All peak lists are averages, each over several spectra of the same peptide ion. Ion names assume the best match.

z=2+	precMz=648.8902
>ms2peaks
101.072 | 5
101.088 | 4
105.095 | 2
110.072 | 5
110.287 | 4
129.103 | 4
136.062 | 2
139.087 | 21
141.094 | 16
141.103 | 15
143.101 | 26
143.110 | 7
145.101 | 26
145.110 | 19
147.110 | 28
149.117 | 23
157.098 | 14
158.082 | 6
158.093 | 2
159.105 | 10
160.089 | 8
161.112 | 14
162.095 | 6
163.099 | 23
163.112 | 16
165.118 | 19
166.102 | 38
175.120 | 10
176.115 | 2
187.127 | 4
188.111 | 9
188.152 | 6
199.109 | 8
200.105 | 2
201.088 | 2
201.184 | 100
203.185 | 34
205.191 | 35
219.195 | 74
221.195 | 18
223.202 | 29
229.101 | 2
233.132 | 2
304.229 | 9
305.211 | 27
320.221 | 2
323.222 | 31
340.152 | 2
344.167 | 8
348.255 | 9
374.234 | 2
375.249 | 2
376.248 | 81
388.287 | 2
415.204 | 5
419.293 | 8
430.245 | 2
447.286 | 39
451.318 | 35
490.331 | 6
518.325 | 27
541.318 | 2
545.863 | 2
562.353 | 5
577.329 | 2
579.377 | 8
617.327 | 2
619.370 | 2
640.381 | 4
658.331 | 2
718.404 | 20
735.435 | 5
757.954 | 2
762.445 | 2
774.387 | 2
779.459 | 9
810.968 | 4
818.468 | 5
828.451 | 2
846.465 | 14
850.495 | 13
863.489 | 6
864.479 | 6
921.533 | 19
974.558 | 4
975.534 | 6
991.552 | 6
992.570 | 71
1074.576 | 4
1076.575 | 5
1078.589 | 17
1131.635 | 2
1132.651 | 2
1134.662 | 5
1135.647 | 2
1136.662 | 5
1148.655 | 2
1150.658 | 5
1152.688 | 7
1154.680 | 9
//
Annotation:
- y1+ +K(itraq8), 451.318
- y2+ +Q, 579.377
- y4+ +EA, 779.459
- y5+ +A, 850.495
- y6+ +A, 921.533
- b1+ +(itraq8)-A, 376.248
- b2+ +A, 447.286
- b3+ +A, 518.325
- b5+ +EA, 718.404
- b6+ +Q, 846.465
- y2-NH3+, 562.353
- b6-H2O+, 828.451
- a1+, 348.255
- a2+, 419.293
- a3+, 490.331
- a6+, 818.468
- precursor-NH3++, 640.381
- Q immonium, 101.072
- intact tag, 305.211
Assignment: (itraq8)-AAAEAQK(itraq8) - 0.98
Modified residues: an iTRAQ 8-plex tag on the N-terminus and an iTRAQ 8-plex tag on K7 | Calculated monoisotopic mass: 1295.7659 Da | Matched intensity: 26% | Protein: Tol-Pal system protein TolA (tolA, P19934) | Residues: 178-184 | Residues whose order the peaks leave open: E4-A5

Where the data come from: The sample was taken from Escherichia coli. The data were collected using HCD fragmentation.